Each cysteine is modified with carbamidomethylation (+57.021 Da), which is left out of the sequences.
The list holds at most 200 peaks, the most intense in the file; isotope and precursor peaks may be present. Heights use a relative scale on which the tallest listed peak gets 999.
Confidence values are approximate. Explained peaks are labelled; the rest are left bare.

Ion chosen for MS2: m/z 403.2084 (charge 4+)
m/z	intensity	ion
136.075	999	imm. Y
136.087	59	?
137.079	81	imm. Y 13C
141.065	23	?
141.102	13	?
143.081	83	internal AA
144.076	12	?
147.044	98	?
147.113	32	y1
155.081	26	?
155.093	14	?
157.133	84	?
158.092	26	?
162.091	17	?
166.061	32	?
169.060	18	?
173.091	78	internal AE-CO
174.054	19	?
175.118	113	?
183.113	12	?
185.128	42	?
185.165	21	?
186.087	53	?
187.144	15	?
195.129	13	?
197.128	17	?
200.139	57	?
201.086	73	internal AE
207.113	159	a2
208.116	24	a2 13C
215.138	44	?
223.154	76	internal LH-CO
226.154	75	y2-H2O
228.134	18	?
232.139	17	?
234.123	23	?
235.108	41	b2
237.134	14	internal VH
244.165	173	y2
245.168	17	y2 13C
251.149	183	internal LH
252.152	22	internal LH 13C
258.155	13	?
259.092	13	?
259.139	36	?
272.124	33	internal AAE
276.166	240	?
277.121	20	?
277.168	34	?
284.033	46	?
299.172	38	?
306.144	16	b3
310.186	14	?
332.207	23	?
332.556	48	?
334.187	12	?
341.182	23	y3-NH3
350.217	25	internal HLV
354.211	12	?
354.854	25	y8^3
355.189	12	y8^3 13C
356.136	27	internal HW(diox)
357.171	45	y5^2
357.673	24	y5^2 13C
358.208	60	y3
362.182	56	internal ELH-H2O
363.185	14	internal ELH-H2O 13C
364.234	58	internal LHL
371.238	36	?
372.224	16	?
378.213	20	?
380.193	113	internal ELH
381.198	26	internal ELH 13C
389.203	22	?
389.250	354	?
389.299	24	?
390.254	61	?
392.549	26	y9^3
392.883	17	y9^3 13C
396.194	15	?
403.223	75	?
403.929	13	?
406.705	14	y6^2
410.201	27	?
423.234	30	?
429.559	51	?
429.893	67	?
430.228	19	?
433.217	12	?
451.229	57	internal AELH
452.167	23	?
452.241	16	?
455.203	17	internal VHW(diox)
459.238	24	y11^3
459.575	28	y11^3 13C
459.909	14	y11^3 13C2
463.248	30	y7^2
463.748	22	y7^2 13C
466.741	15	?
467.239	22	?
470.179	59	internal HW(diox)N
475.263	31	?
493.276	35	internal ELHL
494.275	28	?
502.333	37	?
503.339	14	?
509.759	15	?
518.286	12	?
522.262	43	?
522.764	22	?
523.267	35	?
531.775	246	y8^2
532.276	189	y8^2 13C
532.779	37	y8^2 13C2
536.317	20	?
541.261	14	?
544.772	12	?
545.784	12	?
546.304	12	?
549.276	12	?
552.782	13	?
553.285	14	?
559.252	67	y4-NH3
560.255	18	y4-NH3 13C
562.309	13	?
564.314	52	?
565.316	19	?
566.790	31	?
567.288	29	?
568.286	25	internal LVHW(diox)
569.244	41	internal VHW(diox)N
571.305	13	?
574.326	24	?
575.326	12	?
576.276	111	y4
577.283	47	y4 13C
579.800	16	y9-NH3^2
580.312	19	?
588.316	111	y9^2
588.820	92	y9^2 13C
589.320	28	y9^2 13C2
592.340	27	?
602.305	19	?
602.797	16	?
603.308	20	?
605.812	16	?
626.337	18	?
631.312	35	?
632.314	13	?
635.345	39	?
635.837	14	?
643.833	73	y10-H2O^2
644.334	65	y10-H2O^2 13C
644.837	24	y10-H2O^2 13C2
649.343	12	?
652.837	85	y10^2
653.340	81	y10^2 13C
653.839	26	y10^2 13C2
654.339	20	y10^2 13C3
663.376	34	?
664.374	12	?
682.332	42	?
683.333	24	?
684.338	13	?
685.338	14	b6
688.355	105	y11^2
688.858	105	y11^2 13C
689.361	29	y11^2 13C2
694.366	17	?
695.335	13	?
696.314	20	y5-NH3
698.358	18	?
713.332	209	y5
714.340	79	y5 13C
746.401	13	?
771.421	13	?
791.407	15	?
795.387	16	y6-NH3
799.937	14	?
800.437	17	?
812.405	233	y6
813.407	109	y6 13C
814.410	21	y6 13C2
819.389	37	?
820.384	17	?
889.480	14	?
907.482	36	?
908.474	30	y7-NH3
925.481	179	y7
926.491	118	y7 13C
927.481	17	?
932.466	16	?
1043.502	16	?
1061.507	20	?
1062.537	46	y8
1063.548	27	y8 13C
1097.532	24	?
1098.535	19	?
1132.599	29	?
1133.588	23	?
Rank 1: YAAELHLVHW(diox)NPK, probability 90%
Elemental formula: C75H108N20O20
Monoisotopic mass: 1608.8049 Da
Error: -0.2 ppm
Bond coverage: 11 of 12
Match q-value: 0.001
Species: Mus musculus
Precursor neutral mass: 1608.804 Da

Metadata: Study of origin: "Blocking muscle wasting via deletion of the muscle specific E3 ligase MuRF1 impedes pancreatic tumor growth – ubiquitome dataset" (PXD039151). The sample analysed here came from Mus musculus. The sample: material: tibialis anterior muscle (pooled); extract: diGly (K-ε-GG) ubiquitin remnant peptide enrichment. Proteolytic enzyme: trypsin. Setup: Orbitrap Fusion Lumos, HCD.